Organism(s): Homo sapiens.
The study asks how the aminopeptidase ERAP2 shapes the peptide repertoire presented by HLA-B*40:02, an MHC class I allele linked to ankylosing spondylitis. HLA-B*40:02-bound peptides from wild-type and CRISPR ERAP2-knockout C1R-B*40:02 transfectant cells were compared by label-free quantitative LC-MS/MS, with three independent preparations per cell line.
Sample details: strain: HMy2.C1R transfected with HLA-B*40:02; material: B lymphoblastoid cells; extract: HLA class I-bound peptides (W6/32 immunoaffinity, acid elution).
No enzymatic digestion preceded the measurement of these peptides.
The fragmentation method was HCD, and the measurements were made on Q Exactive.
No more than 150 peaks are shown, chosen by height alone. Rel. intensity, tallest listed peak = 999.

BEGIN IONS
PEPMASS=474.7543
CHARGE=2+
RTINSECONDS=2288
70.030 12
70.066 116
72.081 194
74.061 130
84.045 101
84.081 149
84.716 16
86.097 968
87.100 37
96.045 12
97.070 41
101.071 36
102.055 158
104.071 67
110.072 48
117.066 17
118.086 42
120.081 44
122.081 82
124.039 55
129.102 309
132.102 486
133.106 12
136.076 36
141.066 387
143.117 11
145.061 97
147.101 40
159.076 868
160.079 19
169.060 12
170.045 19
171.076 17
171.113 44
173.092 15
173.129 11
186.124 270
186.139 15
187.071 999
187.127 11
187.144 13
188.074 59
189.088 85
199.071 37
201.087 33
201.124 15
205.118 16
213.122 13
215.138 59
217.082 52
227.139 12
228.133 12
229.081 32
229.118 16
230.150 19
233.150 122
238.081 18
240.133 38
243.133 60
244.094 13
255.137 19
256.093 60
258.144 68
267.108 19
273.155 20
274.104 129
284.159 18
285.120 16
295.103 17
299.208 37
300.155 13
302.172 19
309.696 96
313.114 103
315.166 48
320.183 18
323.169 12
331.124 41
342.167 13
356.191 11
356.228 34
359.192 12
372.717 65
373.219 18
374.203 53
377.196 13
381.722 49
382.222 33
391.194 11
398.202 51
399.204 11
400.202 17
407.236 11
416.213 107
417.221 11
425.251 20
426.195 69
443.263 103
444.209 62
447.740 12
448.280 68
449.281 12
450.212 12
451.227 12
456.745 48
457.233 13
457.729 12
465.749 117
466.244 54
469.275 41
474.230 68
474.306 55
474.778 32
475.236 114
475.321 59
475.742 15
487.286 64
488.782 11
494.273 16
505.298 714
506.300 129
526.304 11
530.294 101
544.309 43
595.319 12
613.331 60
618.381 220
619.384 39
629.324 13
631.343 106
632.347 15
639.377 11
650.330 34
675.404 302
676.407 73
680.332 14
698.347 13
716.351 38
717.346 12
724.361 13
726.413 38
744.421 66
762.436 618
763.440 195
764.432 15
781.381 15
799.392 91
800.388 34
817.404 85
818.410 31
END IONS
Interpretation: GESGLGKSTL
Confidence: 99%
Modified residues: none
Elemental formula: C39H69N11O16
Precursor error: +1.8 ppm
Share of listed intensity explained: 74%
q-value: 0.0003
Precursor neutral mass: 947.494 Da
Matched peaks:
132.102 → y1
233.150 → y2
320.183 → y3
448.280 → y4
505.298 → y5
618.381 → y6
309.696 → y6^2
675.404 → y7
762.436 → y8
381.722 → y8^2
187.071 → b2
274.104 → b3
331.124 → b4
444.209 → b5
629.324 → b7
315.166 → b7^2
716.351 → b8
817.404 → b9
215.138 → y2-18
302.172 → y3-18
487.286 → y5-18
744.421 → y8-18
372.717 → y8-18^2
169.060 → b2-18
256.093 → b3-18
313.114 → b4-18
426.195 → b5-18
698.347 → b8-18
799.392 → b9-18
400.202 → b9-18^2
159.076 → a2
416.213 → a5
465.749 → precursor-18^2
466.244 → precursor-17^2
117.066 → SG-28 internal
143.117 → GL-28 internal
145.061 → SG internal
171.076 → ST-18 internal
171.113 → GL internal
186.124 → GK internal
189.088 → ST internal
199.071 → ES-18 internal
217.082 → ES internal
228.133 → GLG internal
240.133 → SGL-18 internal
258.144 → SGL internal
273.155 → GKS internal
299.208 → LGK internal
356.228 → GLGK internal
374.203 → GKST internal
74.061 → immonium T
84.045 → immonium E-18
84.081 → immonium K-17
86.097 → immonium L/I
102.055 → immonium E
87.100 → immonium L/I 13C
133.106 → y1 13C
160.079 → a2 13C
187.127 → GK internal 13C
188.074 → b2 13C
373.219 → y8-18^2 13C
382.222 → y8^2 13C
417.221 → a5 13C
449.281 → y4 13C
506.300 → y5 13C
619.384 → y6 13C
676.407 → y7 13C
763.440 → y8 13C
800.388 → b9-18 13C
818.410 → b9 13C